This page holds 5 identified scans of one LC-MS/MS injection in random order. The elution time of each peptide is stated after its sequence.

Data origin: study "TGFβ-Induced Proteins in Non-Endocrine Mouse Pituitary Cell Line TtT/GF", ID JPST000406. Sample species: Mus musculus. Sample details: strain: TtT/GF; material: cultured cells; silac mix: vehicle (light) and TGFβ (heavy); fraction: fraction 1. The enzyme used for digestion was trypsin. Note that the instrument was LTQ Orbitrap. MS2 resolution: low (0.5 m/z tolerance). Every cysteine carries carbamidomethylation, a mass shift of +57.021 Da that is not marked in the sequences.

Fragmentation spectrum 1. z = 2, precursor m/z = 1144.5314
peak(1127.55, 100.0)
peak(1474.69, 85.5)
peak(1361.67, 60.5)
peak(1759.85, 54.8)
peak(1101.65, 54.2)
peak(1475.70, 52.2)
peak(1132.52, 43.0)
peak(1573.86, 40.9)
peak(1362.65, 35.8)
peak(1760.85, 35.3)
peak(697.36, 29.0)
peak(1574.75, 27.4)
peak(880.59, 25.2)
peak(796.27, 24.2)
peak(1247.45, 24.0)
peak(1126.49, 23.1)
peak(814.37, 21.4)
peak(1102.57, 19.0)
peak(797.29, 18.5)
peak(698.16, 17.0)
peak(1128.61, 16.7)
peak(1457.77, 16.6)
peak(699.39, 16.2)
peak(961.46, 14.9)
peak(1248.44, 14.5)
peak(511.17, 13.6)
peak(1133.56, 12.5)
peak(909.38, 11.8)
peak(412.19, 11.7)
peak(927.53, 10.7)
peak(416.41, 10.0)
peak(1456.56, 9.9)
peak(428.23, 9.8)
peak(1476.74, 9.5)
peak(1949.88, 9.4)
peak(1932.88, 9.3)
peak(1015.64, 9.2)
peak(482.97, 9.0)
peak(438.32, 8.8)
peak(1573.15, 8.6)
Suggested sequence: EENGVWVLNDGNFDNFVADK[Label:13C(6)]
Conf.: 99%
Peak annotations: {"438.32": "y4", "699.39": "y6", "961.46": "y8", "1132.52": "y10", "1247.45": "y11", "1361.67": "y12", "1474.69": "y13", "1573.86": "y14", "1759.85": "y15", "880.59": "y15(2+)", "1015.64": "y18(2+)", "927.53": "b8", "1949.88": "b17", "412.19": "b4-H2O", "511.17": "b5-H2O", "697.36": "b6-H2O", "796.27": "b7-H2O", "909.38": "b8-H2O", "1456.56": "b13-H2O", "1932.88": "b17-NH3", "814.37": "y7 or b7", "1457.77": "b13-NH3 or y13-NH3", "1133.56": "y10+i", "1248.44": "y11+i", "1362.65": "y12+i", "1475.70": "y13+i", "1574.75": "y14+i", "1760.85": "y15+i"}
Recorded at 67.2 min

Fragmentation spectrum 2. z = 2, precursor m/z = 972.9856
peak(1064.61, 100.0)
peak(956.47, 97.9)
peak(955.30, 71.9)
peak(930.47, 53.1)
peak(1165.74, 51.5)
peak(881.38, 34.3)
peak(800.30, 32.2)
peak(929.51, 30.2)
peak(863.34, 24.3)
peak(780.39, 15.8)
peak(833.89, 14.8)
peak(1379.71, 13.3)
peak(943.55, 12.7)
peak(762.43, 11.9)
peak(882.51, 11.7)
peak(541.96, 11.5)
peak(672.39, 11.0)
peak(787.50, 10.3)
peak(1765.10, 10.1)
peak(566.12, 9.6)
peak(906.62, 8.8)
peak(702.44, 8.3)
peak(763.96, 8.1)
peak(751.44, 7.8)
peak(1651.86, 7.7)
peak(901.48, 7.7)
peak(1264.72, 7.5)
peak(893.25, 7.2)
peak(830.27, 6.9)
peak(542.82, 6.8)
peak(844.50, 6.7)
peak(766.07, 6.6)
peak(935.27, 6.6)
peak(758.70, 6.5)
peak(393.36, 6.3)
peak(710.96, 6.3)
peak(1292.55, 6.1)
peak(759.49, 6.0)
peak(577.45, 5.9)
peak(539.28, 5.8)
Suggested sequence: DYTGEDVTPENFLAVLR[Label:13C(6)]
Conf.: 99%
Peak annotations: {"393.36": "y3", "577.45": "y5", "1064.61": "y9", "1165.74": "y10", "1264.72": "y11", "1379.71": "y12", "833.89": "y15(2+)", "566.12": "b5", "780.39": "b7", "881.38": "b8", "1651.86": "b15", "1765.10": "b16", "906.62": "y16-H2O(2+)", "762.43": "b7-H2O", "863.34": "b8-H2O", "882.51": "b8+i"}
Recorded at 81.7 min

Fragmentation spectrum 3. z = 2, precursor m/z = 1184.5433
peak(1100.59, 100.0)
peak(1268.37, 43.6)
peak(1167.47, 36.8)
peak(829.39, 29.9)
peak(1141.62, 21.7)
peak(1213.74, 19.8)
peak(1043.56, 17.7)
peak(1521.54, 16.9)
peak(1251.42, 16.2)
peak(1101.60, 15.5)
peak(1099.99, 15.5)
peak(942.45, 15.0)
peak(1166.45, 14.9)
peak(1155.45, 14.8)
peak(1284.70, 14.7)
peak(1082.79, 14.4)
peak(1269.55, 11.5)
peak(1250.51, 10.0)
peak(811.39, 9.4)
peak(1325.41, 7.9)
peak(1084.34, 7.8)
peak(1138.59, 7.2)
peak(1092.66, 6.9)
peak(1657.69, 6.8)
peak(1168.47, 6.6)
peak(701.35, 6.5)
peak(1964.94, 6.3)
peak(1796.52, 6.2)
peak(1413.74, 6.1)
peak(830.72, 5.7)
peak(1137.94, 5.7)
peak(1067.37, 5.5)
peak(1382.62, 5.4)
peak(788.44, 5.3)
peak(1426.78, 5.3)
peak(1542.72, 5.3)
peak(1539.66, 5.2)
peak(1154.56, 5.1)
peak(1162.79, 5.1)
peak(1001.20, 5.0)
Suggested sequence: NAFACFDEEAIGTIQEDYLR[Label:13C(6)]
Conf.: 99%
Peak annotations: {"701.35": "y5", "829.39": "y6", "942.45": "y7", "1043.56": "y8", "1100.59": "y9", "1213.74": "y10", "1284.70": "y11", "1413.74": "y12", "1542.72": "y13", "1657.69": "y14", "1964.94": "y16", "1084.34": "b9", "1155.45": "b10", "1268.37": "b11", "1325.41": "b12", "1539.66": "b14", "811.39": "y6-H2O", "1067.37": "b9-NH3", "1250.51": "b11-H2O", "1251.42": "b11-NH3", "1521.54": "b14-H2O", "1101.60": "y9+i", "1269.55": "b11+i"}
Recorded at 78.4 min

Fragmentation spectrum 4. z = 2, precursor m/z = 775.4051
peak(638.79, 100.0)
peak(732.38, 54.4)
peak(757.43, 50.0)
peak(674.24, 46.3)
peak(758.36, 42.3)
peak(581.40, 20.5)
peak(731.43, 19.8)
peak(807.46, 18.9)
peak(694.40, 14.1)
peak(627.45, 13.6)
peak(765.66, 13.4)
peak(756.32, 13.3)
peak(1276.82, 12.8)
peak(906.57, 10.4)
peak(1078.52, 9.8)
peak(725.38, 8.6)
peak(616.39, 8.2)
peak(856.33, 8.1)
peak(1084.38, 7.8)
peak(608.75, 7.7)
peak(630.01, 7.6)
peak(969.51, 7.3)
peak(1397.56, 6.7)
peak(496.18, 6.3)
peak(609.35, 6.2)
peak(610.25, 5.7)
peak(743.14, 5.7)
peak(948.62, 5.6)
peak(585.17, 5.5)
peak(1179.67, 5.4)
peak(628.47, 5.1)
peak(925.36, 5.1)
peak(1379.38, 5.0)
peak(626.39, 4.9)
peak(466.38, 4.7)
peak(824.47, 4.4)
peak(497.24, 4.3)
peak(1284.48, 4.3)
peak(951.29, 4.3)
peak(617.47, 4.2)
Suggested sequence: SDAPTGDVLLDEALK[Label:13C(6)]
Conf.: 99%
Peak annotations: {"466.38": "y4", "581.40": "y5", "694.40": "y6", "807.46": "y7", "906.57": "y8", "1078.52": "y10", "1179.67": "y11", "1276.82": "y12", "638.79": "y12(2+)", "674.24": "y13(2+)", "732.38": "y14(2+)", "743.14": "b8", "856.33": "b9", "969.51": "b10", "1084.38": "b11", "1284.48": "b13", "1397.56": "b14", "630.01": "y12-H2O(2+)", "626.39": "b7-H2O", "725.38": "b8-H2O", "951.29": "b10-H2O"}
Recorded at 43.3 min

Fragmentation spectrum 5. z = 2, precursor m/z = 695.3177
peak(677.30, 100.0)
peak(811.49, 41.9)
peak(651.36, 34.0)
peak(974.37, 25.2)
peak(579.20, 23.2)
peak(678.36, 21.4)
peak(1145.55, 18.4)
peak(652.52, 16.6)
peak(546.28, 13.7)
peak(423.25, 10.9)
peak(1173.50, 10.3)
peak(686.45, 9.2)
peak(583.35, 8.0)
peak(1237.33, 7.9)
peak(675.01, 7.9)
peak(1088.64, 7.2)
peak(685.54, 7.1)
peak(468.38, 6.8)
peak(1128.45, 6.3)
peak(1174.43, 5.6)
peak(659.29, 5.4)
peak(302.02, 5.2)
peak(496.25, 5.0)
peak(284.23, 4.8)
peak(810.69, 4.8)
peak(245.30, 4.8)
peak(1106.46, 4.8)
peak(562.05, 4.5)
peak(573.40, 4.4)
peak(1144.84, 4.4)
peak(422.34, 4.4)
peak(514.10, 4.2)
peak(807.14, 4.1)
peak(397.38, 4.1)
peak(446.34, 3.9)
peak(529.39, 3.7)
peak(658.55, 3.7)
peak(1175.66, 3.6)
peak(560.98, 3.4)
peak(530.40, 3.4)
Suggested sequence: DEGNYLDDALMK[Label:13C(6)]
Conf.: 99%
Peak annotations: {"397.38": "y3", "468.38": "y4", "583.35": "y5", "811.49": "y7", "974.37": "y8", "1145.55": "y10", "573.40": "y10(2+)", "245.30": "b2", "302.02": "b3", "579.20": "b5", "807.14": "b7", "1106.46": "b10", "1237.33": "b11", "1128.45": "y10-NH3", "562.05": "b5-NH3", "686.45": "precursor-H2O(2+)"}
Recorded at 38.0 min